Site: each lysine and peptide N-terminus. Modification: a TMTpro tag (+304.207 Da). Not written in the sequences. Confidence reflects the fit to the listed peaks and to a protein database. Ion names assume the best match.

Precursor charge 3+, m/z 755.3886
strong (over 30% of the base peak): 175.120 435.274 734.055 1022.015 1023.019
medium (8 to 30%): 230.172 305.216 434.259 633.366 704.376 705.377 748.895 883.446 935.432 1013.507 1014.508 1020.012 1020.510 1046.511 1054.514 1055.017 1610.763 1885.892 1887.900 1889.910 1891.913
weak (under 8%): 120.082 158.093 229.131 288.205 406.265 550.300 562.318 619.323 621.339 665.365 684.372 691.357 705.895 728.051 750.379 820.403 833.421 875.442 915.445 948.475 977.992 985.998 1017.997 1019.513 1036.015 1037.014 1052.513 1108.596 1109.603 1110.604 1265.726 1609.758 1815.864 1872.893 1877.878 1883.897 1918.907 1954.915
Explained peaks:
- y1, 175.12
- y2, 288.21
- y3, 435.27
- y4, 550.30
- y5, 621.34
- y8^2, 665.37
- b1, 434.26
- b2, 562.32
- b3, 691.36
- b4, 820.40
- b5, 935.43
- b6^2, 684.37
- b7^2, 748.90
- b10^2, 915.45
- y1-NH3, 158.09
- y6-CH4SO, 704.38
- y7-CH4SO, 833.42
- y8-CH4SO, 1265.73
- y8-CH4SO^2, 633.37
- b12-NH3^2, 1037.01
- a1, 406.27
- parent-CH4SO^3, 734.06
- imm. F, 120.08
- whole tag, 305.22
Candidates:
1. EQEEDKEM[+15.9949]ADFLR	99%
Chemical formula: C84[13C]14H156N20[15N]4O34S
Theoretical neutral mass: 2263.1288 Da
Precursor error: +6.7 ppm
Cleavages seen: 12 of 12
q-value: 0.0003

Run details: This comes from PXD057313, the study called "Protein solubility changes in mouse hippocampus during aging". Sample from Mus musculus. Recorded for this sample: run type: fraction series; material: hippocampus; fraction: 27. Proteins were subjected to digestion with trypsin. The mass spectrometer used was Orbitrap Exploris 480, with HCD as the fragmentation method.